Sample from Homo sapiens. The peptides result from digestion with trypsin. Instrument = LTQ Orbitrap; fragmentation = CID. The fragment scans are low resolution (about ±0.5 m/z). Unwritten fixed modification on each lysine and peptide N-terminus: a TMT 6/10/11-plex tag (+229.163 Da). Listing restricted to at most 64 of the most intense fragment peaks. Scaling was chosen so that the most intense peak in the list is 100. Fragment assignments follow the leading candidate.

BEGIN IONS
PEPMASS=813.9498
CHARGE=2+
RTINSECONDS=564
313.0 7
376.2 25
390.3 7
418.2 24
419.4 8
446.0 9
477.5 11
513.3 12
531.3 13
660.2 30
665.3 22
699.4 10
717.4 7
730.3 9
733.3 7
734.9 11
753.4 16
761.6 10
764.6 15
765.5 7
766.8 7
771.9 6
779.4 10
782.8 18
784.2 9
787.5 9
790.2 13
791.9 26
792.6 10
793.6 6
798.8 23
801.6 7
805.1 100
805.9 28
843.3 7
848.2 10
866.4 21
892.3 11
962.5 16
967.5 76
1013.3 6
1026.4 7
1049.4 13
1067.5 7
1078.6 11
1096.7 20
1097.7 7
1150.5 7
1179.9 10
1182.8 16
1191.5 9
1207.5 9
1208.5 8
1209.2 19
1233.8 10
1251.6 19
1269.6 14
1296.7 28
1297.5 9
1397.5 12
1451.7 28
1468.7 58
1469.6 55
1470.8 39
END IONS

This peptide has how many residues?
The peptide has 11 residues.

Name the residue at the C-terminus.
K = lysine.

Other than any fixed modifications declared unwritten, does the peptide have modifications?
No.

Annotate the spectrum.
376.2 is y1+; 665.3 is y4+; 779.4 is y5+; 866.4 is y6+; 967.5 is y7+; 1096.7 is y8+; 1296.7 is y10+; 418.2 is b2+; 531.3 is b3+; 660.2 is b4+; 962.5 is b7+; 1049.4 is b8+; 1150.5 is b9+; 1251.6 is b10+; 1078.6 is y8-H2O+; 513.3 is b3-H2O+; 805.1 is prec-H2O++; 419.4 is b2+ M+1; 1097.7 is y8+ M+1; 1297.5 is y10+ M+1

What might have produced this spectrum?
* TSLETSNSTTK	99%

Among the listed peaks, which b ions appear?
b2, b3, b4, b7, b8, b9 and b10.

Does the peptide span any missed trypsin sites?
None present.

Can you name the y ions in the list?
y1, y4, y5, y6, y7, y8 and y10.